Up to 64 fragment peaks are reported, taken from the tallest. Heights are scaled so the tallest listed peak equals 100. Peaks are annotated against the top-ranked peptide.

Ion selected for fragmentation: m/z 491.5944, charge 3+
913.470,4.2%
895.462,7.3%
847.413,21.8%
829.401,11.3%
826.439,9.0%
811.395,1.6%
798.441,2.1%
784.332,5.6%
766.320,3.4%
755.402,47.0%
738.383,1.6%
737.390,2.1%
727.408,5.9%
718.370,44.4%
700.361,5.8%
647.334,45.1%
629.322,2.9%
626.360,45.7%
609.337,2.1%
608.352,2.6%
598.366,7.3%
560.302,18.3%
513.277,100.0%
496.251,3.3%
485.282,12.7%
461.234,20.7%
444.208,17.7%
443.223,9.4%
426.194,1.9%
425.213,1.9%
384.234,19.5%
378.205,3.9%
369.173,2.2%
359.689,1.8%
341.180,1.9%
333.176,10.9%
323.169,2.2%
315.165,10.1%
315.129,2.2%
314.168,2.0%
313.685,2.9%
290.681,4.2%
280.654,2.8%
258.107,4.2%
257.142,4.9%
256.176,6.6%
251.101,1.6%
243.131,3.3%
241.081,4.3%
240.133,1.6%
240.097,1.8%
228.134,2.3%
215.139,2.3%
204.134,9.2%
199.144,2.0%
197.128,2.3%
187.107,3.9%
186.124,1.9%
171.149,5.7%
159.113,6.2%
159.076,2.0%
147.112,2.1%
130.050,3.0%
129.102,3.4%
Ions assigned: 513.277 (b4) | 755.402 (b6) | 626.360 (b5) | 647.334 (y6) | 718.370 (y7) | 847.413 (y8) | 461.234 (y4) | 384.234 (b3) | 560.302 (y5) | 444.208 (y4-NH3) | 485.282 (a4) | 829.401 (y8-H2O) | 333.176 (y3) | 315.165 (y3-H2O) | 443.223 (y4-H2O) | 204.134 (y2) | 826.439 (b7) | 895.462 (b8-H2O) | 598.366 (a5) | 256.176 (b2) | 727.408 (a6) | 700.361 (y7-H2O) | 257.142 (b4^2) | 913.470 (b8) | 258.107 (QE internal) | 187.107 (y2-NH3) | 378.205 (b6^2) | 129.102 (y1-H2O) | 496.251 (b4-NH3) | 243.131 (EL internal) | 313.685 (b5^2) | 629.322 (y6-H2O) | 280.654 (y5^2) | 608.352 (b5-H2O) | 215.139 (EL-CO internal) | 228.134 (VQ internal) | 315.129 (QEG internal) | 609.337 (b5-NH3) | 737.390 (b6-H2O) | 147.112 (y1) | 798.441 (a7) | 159.076 (AS internal) | 314.168 (LEA internal) | 186.124 (y2-H2O) | 359.689 (y7^2) | 240.097 (QE-H2O internal) | 738.383 (b6-NH3)
Possible identities: {"RVQELEASVQEGK": "confident, 99%"}
Modified residues: none | Mass error: -1.2 ppm | Backbone bonds with an ion: 11 of 12 | Source protein: Caspase recruitment domain-containing protein 9 (CARD9, Q9H257) | Residues the ladder does not order: R1-V2

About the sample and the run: The sample originates from Homo sapiens. Peptide fragmentation: HCD.